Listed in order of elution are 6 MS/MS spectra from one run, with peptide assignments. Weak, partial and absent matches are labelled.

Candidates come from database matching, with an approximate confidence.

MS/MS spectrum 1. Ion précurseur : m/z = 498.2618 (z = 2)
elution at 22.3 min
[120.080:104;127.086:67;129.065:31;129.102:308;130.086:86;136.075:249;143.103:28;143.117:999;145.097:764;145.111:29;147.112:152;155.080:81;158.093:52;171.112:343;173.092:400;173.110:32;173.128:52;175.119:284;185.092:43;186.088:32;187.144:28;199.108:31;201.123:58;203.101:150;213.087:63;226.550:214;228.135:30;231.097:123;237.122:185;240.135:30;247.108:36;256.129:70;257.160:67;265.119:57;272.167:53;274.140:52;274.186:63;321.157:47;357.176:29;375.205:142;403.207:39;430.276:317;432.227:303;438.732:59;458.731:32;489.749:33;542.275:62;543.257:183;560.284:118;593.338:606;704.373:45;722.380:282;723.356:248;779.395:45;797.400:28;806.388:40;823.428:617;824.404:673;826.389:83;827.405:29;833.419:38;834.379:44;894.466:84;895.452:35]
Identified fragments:
- 147.112: y1
- 375.205: y3
- 432.227: y4
- 560.284: y5
- 171.112: b2
- 129.102: y1-H2O
- 130.086: y1-NH3
- 543.257: y5-NH3
- 806.388: y7-H2O
- 143.117: a2
- 136.075: Y immonium
Best match: AVTYQGPMK as its M+1 isotope (confidence 0.90)
PTMs: none; Molecular formula: C44H71N11O13S; Matched intensity: 30%; Bonds covered: 5 of 8

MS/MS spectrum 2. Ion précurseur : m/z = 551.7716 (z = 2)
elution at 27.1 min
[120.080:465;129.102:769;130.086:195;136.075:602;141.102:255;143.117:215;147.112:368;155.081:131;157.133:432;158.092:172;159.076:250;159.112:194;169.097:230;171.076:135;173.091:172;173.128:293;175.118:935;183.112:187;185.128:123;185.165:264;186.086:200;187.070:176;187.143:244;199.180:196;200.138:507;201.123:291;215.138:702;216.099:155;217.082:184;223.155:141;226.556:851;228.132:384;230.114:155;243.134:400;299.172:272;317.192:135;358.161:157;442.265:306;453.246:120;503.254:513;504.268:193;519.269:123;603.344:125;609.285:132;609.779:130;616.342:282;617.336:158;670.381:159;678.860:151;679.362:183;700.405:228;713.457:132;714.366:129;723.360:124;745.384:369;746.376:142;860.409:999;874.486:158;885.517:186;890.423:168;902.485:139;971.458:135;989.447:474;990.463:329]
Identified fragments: no assignments
Best match: no confident match

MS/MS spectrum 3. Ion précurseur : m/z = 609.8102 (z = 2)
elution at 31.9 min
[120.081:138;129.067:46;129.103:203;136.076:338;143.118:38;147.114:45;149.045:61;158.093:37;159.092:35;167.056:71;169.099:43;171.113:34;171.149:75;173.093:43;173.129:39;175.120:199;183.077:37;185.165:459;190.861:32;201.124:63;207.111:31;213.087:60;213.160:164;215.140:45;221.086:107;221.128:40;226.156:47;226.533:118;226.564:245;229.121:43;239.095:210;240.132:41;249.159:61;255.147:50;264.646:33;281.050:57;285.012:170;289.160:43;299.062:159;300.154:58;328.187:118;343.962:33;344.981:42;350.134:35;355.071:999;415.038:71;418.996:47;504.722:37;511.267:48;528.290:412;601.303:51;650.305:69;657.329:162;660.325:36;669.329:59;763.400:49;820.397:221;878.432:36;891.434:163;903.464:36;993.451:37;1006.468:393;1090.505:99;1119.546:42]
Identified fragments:
- 175.120: y1
- 289.160: y2
- 528.290: y5
- 264.646: y5++
- 657.329: y6
- 820.397: y7
- 891.434: y8
- 1006.468: y9
- 1119.546: y10
- 213.160: b2
- 328.187: b3
- 158.093: y1-NH3
- 511.267: y5-NH3
- 185.165: a2
- 601.303: prec-NH3++
- 169.099: int(PA)
- 201.124: int(LD-CO)
- 229.121: int(LD)
- 240.132: int(PAA)
- 300.154: int(LDA)
- 350.134: int(DAY)
- 136.076: Y immonium
Best match: VLDAYEPAANR (confidence 0.99)
PTMs: none; Molecular formula: C53H83N15O18; Mass error: +1.5 ppm; Matched intensity: 45%; Bonds covered: 8 of 10

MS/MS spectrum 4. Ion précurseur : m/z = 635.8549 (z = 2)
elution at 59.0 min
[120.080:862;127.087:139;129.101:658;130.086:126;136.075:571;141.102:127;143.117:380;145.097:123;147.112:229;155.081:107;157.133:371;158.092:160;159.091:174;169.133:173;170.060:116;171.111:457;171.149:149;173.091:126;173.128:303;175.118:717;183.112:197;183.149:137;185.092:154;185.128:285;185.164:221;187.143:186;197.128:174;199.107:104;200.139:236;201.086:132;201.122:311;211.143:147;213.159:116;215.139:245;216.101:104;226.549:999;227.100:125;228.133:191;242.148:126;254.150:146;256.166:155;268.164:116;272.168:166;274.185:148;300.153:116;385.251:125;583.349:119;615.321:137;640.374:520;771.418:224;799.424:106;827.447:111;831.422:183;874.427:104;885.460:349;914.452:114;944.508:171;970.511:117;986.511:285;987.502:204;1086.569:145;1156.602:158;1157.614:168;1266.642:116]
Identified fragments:
- 175.118: y1
- 583.349: y5
- 640.374: y6
- 771.418: y7
- 986.511: y9
- 1156.602: y11
- 171.111: b2
- 385.251: b4
- 885.460: b9
- 158.092: y1-NH3
- 143.117: a2
- 1157.614: y11 isotope
Best match: IGLTNMGPTPLR as its M+1 isotope (confidence 0.99)
PTMs: none; Molecular formula: C55H96N16O16S; Matched intensity: 25%; Bonds covered: 9 of 11

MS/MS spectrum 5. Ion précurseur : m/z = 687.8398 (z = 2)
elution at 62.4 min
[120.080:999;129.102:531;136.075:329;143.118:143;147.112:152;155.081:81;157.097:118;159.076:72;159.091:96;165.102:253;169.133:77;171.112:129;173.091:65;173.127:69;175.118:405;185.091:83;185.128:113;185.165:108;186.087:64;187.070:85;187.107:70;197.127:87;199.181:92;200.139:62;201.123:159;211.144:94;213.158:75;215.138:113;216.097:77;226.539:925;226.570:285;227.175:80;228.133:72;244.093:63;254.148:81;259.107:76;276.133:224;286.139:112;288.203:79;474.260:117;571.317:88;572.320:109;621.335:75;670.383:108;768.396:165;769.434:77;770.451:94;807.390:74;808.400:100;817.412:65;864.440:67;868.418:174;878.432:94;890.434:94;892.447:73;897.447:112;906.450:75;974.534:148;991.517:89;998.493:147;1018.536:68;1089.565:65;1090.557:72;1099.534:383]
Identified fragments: no assignments
Best match: unknown

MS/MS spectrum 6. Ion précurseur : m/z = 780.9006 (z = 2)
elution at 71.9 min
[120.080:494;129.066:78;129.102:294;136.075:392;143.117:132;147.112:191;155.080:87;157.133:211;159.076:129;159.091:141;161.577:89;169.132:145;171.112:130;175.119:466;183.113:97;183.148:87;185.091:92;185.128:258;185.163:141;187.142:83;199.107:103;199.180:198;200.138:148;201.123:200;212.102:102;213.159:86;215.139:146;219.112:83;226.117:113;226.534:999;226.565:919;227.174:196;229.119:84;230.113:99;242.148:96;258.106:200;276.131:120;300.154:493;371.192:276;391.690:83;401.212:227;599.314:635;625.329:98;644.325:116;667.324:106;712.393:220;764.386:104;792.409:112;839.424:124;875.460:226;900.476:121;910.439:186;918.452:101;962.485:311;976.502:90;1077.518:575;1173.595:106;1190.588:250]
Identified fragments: no assignments
Best match: no peptide assigned

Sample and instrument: The sample: material: tomb wall material. Digestion: trypsin. Instrument: Orbitrap Exploris 480; fragmentation: HCD.